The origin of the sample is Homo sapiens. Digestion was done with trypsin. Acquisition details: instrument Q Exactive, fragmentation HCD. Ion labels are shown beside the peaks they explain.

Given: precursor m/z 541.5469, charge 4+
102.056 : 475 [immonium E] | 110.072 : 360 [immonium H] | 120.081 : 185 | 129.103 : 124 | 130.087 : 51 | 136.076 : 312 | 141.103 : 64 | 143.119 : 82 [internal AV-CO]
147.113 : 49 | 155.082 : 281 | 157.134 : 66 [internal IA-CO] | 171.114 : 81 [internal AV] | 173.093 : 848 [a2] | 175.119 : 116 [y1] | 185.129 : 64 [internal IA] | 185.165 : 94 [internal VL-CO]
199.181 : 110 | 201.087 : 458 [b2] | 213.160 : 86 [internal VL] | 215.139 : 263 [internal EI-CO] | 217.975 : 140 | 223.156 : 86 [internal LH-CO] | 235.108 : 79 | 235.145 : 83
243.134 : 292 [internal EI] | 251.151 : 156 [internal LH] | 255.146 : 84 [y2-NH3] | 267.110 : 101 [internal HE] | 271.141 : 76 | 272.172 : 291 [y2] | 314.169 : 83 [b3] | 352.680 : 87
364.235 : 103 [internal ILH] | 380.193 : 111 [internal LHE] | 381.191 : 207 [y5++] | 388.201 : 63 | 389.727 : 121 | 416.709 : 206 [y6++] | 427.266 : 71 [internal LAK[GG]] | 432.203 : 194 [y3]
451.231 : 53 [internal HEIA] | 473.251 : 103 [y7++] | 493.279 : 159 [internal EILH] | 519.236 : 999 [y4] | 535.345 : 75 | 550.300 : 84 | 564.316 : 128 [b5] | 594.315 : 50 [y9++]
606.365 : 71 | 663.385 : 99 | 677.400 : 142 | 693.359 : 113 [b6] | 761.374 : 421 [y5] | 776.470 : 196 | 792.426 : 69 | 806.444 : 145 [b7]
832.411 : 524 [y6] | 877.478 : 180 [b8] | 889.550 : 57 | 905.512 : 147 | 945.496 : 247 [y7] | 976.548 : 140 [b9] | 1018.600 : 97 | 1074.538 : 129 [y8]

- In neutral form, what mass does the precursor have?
  It is 2162.158 Da, since (m/z − 1.00728) × 4 gives that value.

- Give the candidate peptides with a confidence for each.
  AEILHEIAVLELAK[GG]SC[Carbamidomethyl]PR
Estimated confidence: very strong, 99%

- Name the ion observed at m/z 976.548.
  The peak at m/z 976.548 belongs to b9, i.e. the first 9 residues (AEILHEIAV), charge 1+.

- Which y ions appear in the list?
  y1, y2, y3, y4, y5, y6, y7, y8 and y9.